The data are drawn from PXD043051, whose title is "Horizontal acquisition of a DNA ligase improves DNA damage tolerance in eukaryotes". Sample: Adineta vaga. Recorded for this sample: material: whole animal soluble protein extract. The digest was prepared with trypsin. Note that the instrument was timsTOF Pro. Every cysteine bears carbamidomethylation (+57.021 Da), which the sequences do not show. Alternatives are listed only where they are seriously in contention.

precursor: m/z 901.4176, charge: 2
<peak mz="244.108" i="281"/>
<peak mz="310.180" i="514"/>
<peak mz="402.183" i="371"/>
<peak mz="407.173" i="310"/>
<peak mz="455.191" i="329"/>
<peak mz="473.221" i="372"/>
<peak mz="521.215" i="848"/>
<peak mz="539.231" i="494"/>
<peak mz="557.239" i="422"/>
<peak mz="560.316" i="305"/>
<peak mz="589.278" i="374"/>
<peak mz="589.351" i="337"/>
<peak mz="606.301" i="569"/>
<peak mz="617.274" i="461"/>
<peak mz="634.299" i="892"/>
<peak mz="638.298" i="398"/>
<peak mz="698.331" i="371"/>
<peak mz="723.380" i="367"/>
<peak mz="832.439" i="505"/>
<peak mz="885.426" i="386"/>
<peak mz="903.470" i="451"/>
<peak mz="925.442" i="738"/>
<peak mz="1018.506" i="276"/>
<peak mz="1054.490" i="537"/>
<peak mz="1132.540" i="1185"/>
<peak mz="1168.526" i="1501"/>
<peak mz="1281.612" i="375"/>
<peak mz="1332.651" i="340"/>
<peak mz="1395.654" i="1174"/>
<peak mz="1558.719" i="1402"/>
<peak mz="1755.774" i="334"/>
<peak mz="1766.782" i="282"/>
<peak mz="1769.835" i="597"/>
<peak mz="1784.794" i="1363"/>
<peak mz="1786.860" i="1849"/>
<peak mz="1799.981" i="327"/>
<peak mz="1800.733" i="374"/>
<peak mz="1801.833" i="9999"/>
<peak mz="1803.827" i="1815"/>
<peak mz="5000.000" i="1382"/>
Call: GWYNINESDYHIYK
Conf.: 0.99
Mods: none | Monoisotopic mass: 1800.8107 Da | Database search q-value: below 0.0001 | Observed mass: 1800.821 Da
Ion assignments:
<peak mz="244.108" i="281"/> b2
<peak mz="310.180" i="514"/> y2
<peak mz="402.183" i="371"/> n/a
<peak mz="407.173" i="310"/> b3
<peak mz="455.191" i="329"/> n/a
<peak mz="473.221" i="372"/> n/a
<peak mz="521.215" i="848"/> b4
<peak mz="539.231" i="494"/> n/a
<peak mz="557.239" i="422"/> n/a
<peak mz="560.316" i="305"/> y4
<peak mz="589.278" i="374"/> n/a
<peak mz="589.351" i="337"/> n/a
<peak mz="606.301" i="569"/> a5
<peak mz="617.274" i="461"/> b5-NH3
<peak mz="634.299" i="892"/> b5
<peak mz="638.298" i="398"/> n/a
<peak mz="698.331" i="371"/> y11^2+
<peak mz="723.380" i="367"/> y5
<peak mz="832.439" i="505"/> n/a
<peak mz="885.426" i="386"/> n/a
<peak mz="903.470" i="451"/> n/a
<peak mz="925.442" i="738"/> y7
<peak mz="1018.506" i="276"/> n/a
<peak mz="1054.490" i="537"/> y8
<peak mz="1132.540" i="1185"/> n/a
<peak mz="1168.526" i="1501"/> y9
<peak mz="1281.612" i="375"/> y10
<peak mz="1332.651" i="340"/> n/a
<peak mz="1395.654" i="1174"/> y11
<peak mz="1558.719" i="1402"/> y12
<peak mz="1755.774" i="334"/> n/a
<peak mz="1766.782" i="282"/> n/a
<peak mz="1769.835" i="597"/> n/a
<peak mz="1784.794" i="1363"/> n/a
<peak mz="1786.860" i="1849"/> n/a
<peak mz="1799.981" i="327"/> n/a
<peak mz="1800.733" i="374"/> n/a
<peak mz="1801.833" i="9999"/> n/a
<peak mz="1803.827" i="1815"/> n/a
<peak mz="5000.000" i="1382"/> n/a